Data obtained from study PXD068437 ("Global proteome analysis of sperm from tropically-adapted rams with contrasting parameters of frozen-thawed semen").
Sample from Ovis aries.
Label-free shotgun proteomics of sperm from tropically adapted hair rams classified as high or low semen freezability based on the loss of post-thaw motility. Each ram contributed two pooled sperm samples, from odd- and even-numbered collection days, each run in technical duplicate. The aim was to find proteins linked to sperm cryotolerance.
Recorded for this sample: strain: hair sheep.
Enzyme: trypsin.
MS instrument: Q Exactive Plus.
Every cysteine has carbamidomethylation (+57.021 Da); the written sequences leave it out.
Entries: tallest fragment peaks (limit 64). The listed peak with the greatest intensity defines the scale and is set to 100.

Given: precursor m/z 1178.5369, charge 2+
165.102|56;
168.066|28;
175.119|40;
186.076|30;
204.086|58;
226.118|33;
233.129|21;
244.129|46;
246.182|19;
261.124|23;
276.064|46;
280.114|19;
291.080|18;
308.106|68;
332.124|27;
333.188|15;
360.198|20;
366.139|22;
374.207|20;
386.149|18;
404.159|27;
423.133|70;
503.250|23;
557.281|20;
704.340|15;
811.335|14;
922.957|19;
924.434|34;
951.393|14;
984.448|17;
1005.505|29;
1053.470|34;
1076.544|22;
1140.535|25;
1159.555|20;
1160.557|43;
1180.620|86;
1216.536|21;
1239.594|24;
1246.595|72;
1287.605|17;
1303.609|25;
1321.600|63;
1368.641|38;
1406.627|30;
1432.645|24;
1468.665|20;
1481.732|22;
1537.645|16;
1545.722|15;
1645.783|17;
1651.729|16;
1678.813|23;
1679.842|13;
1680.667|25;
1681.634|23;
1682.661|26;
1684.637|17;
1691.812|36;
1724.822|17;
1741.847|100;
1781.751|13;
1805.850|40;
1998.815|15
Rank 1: FCDKPYLEYASCTNTM(ox)IVK (0.90)
PTMs: oxidation on M16
Taxon: Ovis aries
Residues whose order the peaks leave open: F1-C2, P5-Y6, A10-I17, V18-K19
Fragment assignments:
246.18	y2
280.11	a2
308.11	b2
360.20	internal M(ox)IV
374.21	internal PYL
404.16	internal CDK
423.13	b3
503.25	internal PYLE
811.34	b6
924.43	b7
1005.51	y9-CH4SO
1053.47	b8
1076.54	y10-CH4SO
1140.54	y10
1216.54	b9
1303.61	y11
1368.64	y12-CH4SO
1432.65	y12
1481.73	y13-CH4SO
1545.72	y13
1741.85	y15-CH4SO
1805.85	y15